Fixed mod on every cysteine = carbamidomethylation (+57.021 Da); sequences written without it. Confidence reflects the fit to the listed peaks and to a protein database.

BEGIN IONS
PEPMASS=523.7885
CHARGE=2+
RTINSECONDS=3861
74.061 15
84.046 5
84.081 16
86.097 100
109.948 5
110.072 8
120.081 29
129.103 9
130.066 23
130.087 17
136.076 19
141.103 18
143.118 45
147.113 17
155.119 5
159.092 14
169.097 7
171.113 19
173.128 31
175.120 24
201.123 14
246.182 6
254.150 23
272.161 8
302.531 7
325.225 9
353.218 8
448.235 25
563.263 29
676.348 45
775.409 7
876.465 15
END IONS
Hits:
- GLTVLDAMAR - high, 99%
Modifications: none; Calculated monoisotopic mass: 1045.5590 Da; Precursor mass error: +3.3 ppm; Share of listed intensity explained: 66%; Bonds covered: 6 of 9; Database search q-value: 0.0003; Observed mass: 1045.562 Da; Order not shown by the fragments: G1-L2, A7-A9
Annotated peaks:
74.06	T immonium
86.10	L/I immonium
143.12	a2+
171.11	b2+
173.13	int TV-CO
175.12	y1+
201.12	int TV
254.15	b3-H2O+
272.16	b3+
353.22	b4-H2O+
448.24	y4+
563.26	y5+
676.35	y6+
775.41	y7+
876.47	y8+

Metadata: Biological source: Microbacterium sp. Proteolysis: trypsin. For these measurements the instrument was Q Exactive HF.